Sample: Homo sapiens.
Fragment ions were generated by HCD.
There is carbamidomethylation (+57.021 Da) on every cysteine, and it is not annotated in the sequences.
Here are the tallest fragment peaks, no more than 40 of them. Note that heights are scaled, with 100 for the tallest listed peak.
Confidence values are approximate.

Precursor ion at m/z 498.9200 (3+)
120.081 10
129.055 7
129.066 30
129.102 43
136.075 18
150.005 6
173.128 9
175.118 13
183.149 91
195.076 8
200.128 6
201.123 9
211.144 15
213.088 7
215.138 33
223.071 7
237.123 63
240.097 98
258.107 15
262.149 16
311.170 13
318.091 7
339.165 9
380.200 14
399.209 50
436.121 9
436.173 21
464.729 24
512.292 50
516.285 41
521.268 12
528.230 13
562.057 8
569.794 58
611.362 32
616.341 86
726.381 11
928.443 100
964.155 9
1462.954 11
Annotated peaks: 173.128 -> int LS-CO | 175.118 -> y1 | 183.149 -> int PL-CO | 201.123 -> int LS | 211.144 -> int PL | 240.097 -> b2-H2O | 258.107 -> b2 | 262.149 -> y2 | 318.091 -> int SDD | 339.165 -> b3-H2O | 380.200 -> y10^3 | 399.209 -> y3 | 464.729 -> y8^2 | 512.292 -> y4 | 521.268 -> y9^2 | 528.230 -> int PLSDD | 569.794 -> y10^2 | 611.362 -> y5 | 726.381 -> y6 | 928.443 -> y8
Candidate peptides:
1. QQ[Deamidated]VPLSDDVIHSR (confidence 0.60)
2. Q[Deamidated]QVPLSDDVIHSR (confidence 0.35)
Measured neutral mass: 1493.738 Da